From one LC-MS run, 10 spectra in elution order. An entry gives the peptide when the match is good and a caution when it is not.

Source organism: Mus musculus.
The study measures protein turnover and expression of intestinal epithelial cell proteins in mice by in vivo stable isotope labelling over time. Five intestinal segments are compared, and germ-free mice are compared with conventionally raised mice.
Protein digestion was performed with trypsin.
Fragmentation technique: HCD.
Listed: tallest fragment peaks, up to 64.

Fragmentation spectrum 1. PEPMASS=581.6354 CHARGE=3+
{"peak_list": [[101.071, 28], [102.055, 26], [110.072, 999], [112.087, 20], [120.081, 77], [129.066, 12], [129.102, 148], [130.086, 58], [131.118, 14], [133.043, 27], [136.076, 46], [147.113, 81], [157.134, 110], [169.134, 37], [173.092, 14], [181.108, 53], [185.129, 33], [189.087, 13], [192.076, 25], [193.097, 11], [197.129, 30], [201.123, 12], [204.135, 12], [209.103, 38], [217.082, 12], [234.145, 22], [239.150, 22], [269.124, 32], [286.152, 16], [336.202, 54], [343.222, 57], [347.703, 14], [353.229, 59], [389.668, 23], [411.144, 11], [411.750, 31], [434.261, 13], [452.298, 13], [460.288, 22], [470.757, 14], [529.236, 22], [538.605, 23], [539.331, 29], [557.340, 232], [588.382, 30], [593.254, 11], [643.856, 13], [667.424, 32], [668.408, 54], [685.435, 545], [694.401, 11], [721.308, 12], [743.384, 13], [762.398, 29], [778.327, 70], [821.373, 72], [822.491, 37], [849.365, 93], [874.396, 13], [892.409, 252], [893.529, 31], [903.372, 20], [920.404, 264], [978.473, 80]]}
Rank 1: ERC(cam)FQGAAHPVRVSK as its M+1 isotope
Assignment confidence: high
Annotated peaks: 101.071 = imm(Q); 102.055 = a1; 110.072 = imm(H); 112.087 = imm(R-NH3); 120.081 = imm(F); 129.066 = int(GA); 129.102 = y1-H2O; 130.086 = y1-NH3; 133.043 = imm(C(cam)); 147.113 = y1; 169.134 = int(PV-CO); 181.108 = int(AH-CO); 197.129 = int(PV); 209.103 = int(AH); 234.145 = y2; 269.124 = b2-NH3; 286.152 = b2; 343.222 = y6++; 353.229 = int(PVR); 389.668 = b6++; 411.750 = y7++; 452.298 = int(PVRV); 529.236 = b9++; 539.331 = int(PVRVS); 588.382 = y5; 593.254 = b4; 667.424 = y6-H2O; 668.408 = y6-NH3; 685.435 = y6; 721.308 = b5; 778.327 = b6; 821.373 = a7; 822.491 = y7; 849.365 = b7; 892.409 = a8; 893.529 = y8; 903.372 = b8-NH3; 920.404 = b8

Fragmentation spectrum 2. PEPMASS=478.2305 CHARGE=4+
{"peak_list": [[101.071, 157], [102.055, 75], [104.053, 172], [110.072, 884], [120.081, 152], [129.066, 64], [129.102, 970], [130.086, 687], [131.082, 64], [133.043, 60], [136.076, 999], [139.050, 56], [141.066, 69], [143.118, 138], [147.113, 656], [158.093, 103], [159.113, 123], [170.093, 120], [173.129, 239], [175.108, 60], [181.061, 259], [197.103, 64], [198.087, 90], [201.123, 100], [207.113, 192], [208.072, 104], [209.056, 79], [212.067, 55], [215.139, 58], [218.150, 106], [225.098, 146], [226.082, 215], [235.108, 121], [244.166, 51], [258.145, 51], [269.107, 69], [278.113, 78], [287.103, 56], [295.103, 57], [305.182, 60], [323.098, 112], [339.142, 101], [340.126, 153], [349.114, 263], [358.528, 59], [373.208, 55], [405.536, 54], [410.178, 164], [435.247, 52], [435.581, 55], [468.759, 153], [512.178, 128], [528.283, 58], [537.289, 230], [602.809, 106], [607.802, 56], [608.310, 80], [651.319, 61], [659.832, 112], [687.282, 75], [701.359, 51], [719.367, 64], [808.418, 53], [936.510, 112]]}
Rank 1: QNNAYNMHSIRSSTSAK as its M+1 isotope
Assignment confidence: fairly high
Annotated peaks: 101.071 = a1; 104.053 = imm(M); 110.072 = imm(H); 129.102 = y1-H2O; 130.086 = y1-NH3; 136.076 = imm(Y); 147.113 = y1; 201.123 = y2-NH3; 207.113 = int(AY-CO); 218.150 = y2; 225.098 = b2-H2O; 226.082 = b2-NH3; 235.108 = int(AY); 269.107 = int(MH); 278.113 = int(YN); 305.182 = y3; 339.142 = b3-H2O; 340.126 = b3-NH3; 358.528 = y10+++; 410.178 = b4-H2O; 468.759 = y9++; 528.283 = y10-H2O++; 537.289 = y10++; 602.809 = y11++; 651.319 = y12-NH3++; 659.832 = y12++; 687.282 = b6-H2O; 719.367 = y7-NH3; 936.510 = y9

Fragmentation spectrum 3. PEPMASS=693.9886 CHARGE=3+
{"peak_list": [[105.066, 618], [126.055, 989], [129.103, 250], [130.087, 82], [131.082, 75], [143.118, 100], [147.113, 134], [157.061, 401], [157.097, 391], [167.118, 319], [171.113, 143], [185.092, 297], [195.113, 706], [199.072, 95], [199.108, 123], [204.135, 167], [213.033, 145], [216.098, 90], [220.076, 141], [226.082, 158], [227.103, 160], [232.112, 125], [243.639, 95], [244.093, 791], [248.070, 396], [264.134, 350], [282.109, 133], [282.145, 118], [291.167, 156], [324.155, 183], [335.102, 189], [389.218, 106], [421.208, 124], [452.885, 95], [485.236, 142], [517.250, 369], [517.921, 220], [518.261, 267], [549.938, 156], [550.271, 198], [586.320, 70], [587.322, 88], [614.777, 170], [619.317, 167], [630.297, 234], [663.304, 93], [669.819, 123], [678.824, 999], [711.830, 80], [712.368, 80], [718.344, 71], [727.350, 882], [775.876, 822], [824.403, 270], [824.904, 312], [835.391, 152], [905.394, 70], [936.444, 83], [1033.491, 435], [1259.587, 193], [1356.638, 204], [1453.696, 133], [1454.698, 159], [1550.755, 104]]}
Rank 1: SC(cam)SPPPPPPEPTSEGRDSGK as its M+1 isotope
Assignment confidence: high
Annotated peaks: 129.103 = y1-H2O; 130.087 = y1-NH3; 147.113 = y1; 157.097 = int(SP-CO); 167.118 = int(PP-CO); 171.113 = int(PT-CO); 185.092 = int(SP); 195.113 = int(PP); 199.108 = int(PT); 204.135 = y2; 220.076 = a2; 227.103 = int(PE); 248.070 = b2; 264.134 = int(SPP-H2O); 282.145 = int(SPP); 291.167 = y3; 324.155 = int(PPE); 335.102 = b3; 389.218 = int(PPPP); 421.208 = int(PPPE); 517.250 = y10++; 518.261 = int(PPPPE); 619.317 = y6; 630.297 = y12++; 669.819 = y13-H2O++; 678.824 = y13++; 718.344 = y14-H2O++; 727.350 = y14++; 775.876 = y15++; 824.403 = y16++; 824.904 = y16++ isotope; 835.391 = y8; 936.444 = y9; 1033.491 = y10; 1259.587 = y12; 1356.638 = y13; 1453.696 = y14; 1454.698 = y14 isotope; 1550.755 = y15

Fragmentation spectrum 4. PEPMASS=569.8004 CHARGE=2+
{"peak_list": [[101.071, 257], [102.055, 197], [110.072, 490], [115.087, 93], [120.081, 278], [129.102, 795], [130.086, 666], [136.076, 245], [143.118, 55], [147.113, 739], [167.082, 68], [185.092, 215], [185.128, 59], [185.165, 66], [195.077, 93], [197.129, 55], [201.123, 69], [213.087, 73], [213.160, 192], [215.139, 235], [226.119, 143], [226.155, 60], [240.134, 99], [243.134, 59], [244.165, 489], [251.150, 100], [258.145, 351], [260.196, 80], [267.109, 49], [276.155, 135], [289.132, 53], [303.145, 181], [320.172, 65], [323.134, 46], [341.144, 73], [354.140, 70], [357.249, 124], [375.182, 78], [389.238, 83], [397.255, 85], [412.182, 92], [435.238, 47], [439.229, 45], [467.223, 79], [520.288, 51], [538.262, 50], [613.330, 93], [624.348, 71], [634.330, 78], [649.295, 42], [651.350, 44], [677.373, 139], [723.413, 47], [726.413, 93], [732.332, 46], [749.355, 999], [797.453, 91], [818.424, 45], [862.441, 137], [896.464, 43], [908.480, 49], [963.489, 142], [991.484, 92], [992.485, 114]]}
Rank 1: YRSLNDLEK as its M+1 isotope
Assignment confidence: high
Annotated peaks: 102.055 = imm(E); 129.102 = y1-H2O; 130.086 = y1-NH3; 136.076 = imm(Y); 147.113 = y1; 258.145 = y2-H2O; 276.155 = y2; 303.145 = b2-NH3; 320.172 = b2; 375.182 = b6++; 389.238 = y3; 520.288 = b4; 634.330 = b5; 732.332 = b6-NH3; 749.355 = b6; 818.424 = y7; 862.441 = b7; 963.489 = a8; 991.484 = b8; 992.485 = b8 isotope

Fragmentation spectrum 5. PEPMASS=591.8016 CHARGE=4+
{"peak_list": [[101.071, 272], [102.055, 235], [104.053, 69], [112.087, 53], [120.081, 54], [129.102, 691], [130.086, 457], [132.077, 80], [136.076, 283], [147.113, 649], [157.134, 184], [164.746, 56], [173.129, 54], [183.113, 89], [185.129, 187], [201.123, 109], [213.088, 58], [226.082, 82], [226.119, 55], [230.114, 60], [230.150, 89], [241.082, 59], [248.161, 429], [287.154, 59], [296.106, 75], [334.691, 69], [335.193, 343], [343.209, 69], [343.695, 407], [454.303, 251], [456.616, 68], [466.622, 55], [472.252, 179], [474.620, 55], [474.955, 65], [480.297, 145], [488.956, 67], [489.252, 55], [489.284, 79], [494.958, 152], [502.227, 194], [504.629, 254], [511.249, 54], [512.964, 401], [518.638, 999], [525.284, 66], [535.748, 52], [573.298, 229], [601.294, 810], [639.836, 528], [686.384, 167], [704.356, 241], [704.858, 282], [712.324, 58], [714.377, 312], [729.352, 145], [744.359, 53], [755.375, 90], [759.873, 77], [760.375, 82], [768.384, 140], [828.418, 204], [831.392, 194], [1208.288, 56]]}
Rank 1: VSREELNQETQTRETNLSTK as its M+1 isotope
Assignment confidence: high
Annotated peaks: 101.071 = imm(Q); 102.055 = imm(E); 112.087 = imm(R-NH3); 129.102 = y1-H2O; 130.086 = y1-NH3; 147.113 = y1; 230.150 = y2-H2O; 248.161 = y2; 335.193 = y3; 343.209 = b3; 472.252 = b4; 502.227 = int(SREE); 525.284 = y9++; 573.298 = a5; 601.294 = b5; 639.836 = y11++; 686.384 = a6; 704.356 = y12++; 704.858 = y12++ isotope; 714.377 = b6; 755.375 = y19+++; 759.873 = y13-NH3++; 760.375 = y13-NH3++ isotope; 768.384 = y13++; 828.418 = b7

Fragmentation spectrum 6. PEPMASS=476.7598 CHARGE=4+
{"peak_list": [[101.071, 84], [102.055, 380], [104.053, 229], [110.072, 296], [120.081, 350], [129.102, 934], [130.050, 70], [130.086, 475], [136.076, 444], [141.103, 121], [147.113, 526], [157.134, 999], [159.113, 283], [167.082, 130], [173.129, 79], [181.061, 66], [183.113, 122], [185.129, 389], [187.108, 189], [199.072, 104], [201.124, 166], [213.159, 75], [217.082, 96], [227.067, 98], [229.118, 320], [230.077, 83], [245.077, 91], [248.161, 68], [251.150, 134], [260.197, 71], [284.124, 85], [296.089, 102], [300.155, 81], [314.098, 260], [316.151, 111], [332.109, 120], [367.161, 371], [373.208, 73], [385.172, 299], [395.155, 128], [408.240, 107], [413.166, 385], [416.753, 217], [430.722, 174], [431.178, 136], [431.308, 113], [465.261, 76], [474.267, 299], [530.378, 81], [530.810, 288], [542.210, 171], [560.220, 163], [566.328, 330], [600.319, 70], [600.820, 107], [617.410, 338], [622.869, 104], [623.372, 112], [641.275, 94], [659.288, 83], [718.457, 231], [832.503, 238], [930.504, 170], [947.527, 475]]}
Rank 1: EDSVEVLAIDNTSVRKK as its M+1 isotope
Assignment confidence: high
Annotated peaks: 102.055 = a1; 129.102 = y1-H2O; 130.086 = y1-NH3; 147.113 = y1; 157.134 = int(LA-CO); 159.113 = int(SV-CO); 185.129 = int(LA); 187.108 = int(SV); 201.124 = int(VE-CO); 213.159 = int(VL); 217.082 = a2; 227.067 = b2-H2O; 229.118 = int(VE); 230.077 = int(DN); 245.077 = b2; 300.155 = int(AID); 314.098 = b3-H2O; 316.151 = int(SVE); 332.109 = b3; 408.240 = y7-NH3++; 413.166 = b4-H2O; 416.753 = y7++; 431.178 = b4; 431.308 = y3; 465.261 = y8-H2O++; 474.267 = y8++; 530.378 = y4; 530.810 = y9++; 542.210 = b5-H2O; 560.220 = b5; 566.328 = y10++; 617.410 = y5; 622.869 = y11++; 623.372 = y11++ isotope; 641.275 = b6-H2O; 659.288 = b6; 718.457 = y6; 832.503 = y7; 930.504 = y8-NH3; 947.527 = y8

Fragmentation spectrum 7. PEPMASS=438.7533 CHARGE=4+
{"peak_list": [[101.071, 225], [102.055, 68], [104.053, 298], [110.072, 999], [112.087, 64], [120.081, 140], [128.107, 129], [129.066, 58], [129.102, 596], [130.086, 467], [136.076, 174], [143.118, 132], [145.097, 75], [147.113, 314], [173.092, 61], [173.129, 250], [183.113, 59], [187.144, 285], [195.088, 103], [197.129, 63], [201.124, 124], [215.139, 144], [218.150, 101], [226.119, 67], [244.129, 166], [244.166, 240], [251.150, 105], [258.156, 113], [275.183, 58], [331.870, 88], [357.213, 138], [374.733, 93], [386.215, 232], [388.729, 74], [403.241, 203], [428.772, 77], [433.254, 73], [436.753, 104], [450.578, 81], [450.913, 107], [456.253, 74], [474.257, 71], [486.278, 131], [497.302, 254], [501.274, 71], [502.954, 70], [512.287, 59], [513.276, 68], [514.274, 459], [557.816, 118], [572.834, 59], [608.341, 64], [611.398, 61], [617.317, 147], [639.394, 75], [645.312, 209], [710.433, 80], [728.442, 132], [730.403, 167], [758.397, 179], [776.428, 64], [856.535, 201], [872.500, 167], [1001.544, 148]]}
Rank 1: RTQQMLHGLQRALAK as its M+1 isotope
Assignment confidence: high
Annotated peaks: 101.071 = imm(Q); 104.053 = imm(M); 110.072 = imm(H); 112.087 = imm(R-NH3); 129.102 = y1-H2O; 130.086 = y1-NH3; 147.113 = y1; 195.088 = int(HG); 201.124 = y2-NH3; 218.150 = y2; 251.150 = int(LH); 258.156 = b2; 331.870 = y9+++; 386.215 = b3; 428.772 = y8++; 450.578 = b11+++; 450.913 = b11+++ isotope; 474.257 = b12+++; 486.278 = a4; 497.302 = y9++; 514.274 = b4; 617.317 = a5; 645.312 = b5; 730.403 = a6; 758.397 = b6; 856.535 = y8

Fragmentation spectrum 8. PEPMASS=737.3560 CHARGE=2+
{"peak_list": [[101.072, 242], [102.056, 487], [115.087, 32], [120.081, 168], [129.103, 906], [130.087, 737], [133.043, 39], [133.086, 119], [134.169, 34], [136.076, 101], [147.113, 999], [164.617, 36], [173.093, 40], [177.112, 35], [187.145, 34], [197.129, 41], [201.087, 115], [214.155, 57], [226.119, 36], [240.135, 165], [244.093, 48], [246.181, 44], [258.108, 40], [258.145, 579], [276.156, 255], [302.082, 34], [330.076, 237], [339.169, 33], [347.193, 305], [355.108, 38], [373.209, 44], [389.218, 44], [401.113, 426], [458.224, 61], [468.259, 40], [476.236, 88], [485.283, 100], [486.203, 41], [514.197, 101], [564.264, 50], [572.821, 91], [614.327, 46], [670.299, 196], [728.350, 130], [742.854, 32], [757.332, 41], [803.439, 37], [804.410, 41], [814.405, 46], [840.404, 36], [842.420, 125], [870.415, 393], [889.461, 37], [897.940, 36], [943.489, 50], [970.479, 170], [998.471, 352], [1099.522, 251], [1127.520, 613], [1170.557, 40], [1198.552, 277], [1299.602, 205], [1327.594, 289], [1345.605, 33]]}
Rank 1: C(pyrocam)GEAIRSLQEAEK
Assignment confidence: medium
Annotated peaks: 101.072 = imm(Q); 102.056 = imm(E); 129.103 = y1-H2O; 130.087 = y1-NH3; 147.113 = y1; 173.093 = int(EA-CO); 201.087 = int(EA); 258.108 = int(QE); 258.145 = y2-H2O; 276.156 = y2; 302.082 = a3; 330.076 = b3; 347.193 = y3; 401.113 = b4; 458.224 = y4-H2O; 476.236 = y4; 485.283 = int(RSLQ); 486.203 = a5; 514.197 = b5; 564.264 = b10++; 572.821 = y10++; 670.299 = b6; 728.350 = prec-H2O++; 757.332 = b7; 804.410 = y7; 842.420 = a8; 870.415 = b8; 943.489 = y8-NH3; 970.479 = a9; 998.471 = b9; 1099.522 = a10; 1127.520 = b10; 1170.557 = a11; 1198.552 = b11; 1299.602 = a12; 1327.594 = b12

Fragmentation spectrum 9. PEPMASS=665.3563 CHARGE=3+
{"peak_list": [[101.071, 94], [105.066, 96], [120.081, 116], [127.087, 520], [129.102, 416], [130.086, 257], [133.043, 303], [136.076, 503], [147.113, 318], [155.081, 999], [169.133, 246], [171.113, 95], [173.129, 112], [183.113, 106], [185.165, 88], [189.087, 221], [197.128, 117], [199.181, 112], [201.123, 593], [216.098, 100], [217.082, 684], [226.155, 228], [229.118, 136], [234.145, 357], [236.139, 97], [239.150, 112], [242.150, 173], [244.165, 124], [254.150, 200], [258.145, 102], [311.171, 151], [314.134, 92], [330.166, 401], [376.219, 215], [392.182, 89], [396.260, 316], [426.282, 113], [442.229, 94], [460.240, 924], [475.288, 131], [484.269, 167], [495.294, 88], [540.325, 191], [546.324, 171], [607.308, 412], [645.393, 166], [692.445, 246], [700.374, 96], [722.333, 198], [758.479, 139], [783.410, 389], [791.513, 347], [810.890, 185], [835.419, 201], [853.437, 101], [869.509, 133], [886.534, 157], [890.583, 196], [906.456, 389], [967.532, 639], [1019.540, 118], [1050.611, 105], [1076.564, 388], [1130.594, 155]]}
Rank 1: VRGLNQDC(cam)C(cam)VVYRLIK as its M+1 isotope
Assignment confidence: high
Annotated peaks: 101.071 = imm(Q); 120.081 = b2-NH3++; 129.102 = y1-H2O; 130.086 = y1-NH3; 133.043 = imm(C(cam)); 136.076 = imm(Y); 147.113 = y1; 239.150 = b2-NH3; 396.260 = y6++; 426.282 = b4; 540.325 = b5; 692.445 = y5; 783.410 = b7; 791.513 = y6; 810.890 = b13++; 890.583 = y7; 1050.611 = y8

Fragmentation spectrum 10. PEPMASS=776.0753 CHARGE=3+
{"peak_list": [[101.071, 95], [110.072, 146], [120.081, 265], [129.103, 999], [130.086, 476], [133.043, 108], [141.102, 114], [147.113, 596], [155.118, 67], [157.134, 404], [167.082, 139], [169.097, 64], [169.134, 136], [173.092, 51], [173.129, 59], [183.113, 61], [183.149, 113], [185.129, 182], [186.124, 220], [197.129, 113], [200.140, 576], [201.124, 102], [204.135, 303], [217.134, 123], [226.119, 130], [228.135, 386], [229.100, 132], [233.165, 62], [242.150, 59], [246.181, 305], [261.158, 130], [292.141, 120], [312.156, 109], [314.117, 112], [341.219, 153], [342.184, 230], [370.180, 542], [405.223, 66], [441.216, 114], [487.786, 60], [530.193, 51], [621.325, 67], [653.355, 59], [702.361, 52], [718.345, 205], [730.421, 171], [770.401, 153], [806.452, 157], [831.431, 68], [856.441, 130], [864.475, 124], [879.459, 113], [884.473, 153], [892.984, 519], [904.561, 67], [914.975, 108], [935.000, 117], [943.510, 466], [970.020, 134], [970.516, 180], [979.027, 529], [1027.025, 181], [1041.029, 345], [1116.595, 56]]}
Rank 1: C(pyrocam)LIATGGTPRSLSAIDRAGAEVK
Assignment confidence: low
Annotated peaks: 129.103 = y1-H2O; 130.086 = y1-NH3; 147.113 = y1; 157.134 = int(IA-CO); 173.092 = int(AT); 173.129 = int(SL-CO); 183.113 = int(SL-H2O); 185.129 = int(IA); 201.124 = int(SL); 229.100 = a2; 246.181 = y2; 342.184 = a3; 370.180 = b3; 441.216 = b4; 730.421 = y7; 770.401 = prec-NH3+++; 864.475 = y17++; 884.473 = y18-NH3++; 892.984 = y18++; 935.000 = y19-NH3++; 943.510 = y19++; 970.020 = y20-H2O++; 970.516 = y20-NH3++; 979.027 = y20++; 1041.029 = b21++; 1116.595 = y11